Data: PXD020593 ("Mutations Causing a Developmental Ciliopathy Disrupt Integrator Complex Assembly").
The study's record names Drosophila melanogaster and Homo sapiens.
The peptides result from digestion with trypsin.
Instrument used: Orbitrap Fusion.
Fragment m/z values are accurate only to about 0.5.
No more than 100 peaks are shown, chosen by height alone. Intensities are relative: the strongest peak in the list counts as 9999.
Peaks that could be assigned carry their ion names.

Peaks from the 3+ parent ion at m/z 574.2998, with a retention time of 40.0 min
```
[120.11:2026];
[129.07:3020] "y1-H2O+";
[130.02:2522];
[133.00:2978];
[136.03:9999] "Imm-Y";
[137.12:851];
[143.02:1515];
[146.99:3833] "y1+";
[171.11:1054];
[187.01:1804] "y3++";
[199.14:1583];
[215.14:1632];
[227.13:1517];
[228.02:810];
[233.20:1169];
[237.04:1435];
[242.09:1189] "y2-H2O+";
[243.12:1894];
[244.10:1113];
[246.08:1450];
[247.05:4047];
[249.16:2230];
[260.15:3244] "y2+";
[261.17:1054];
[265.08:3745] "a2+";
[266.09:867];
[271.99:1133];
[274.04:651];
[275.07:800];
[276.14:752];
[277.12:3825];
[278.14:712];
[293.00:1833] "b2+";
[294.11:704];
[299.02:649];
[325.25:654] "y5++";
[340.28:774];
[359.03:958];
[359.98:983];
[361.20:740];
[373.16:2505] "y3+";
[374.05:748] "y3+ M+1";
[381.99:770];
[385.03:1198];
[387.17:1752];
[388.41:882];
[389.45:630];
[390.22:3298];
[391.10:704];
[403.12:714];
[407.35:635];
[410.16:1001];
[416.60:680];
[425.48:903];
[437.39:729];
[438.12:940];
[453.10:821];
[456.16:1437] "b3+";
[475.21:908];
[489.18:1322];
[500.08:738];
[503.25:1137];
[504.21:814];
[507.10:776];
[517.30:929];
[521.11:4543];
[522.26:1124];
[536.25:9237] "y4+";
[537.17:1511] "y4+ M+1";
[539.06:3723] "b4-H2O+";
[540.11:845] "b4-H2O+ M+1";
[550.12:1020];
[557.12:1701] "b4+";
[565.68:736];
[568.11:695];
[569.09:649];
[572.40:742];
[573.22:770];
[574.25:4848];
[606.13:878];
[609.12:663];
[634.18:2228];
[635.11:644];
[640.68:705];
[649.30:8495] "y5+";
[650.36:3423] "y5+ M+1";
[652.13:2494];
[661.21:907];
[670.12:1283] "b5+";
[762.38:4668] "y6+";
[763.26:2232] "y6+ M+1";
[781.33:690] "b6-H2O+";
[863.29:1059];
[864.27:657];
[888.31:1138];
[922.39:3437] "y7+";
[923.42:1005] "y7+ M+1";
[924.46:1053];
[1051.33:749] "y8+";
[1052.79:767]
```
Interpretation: EYYTLEC(+57.02)LLYLLK [99%]
Modified residues: carbamidomethylation on C7 | Calculated mass: 1719.8793 Da | Precursor error: -1.0 ppm | Matched intensity: 45% | Cleavages seen: 11 of 12 | Protein: Hyrax (hyx, Q9VHI1)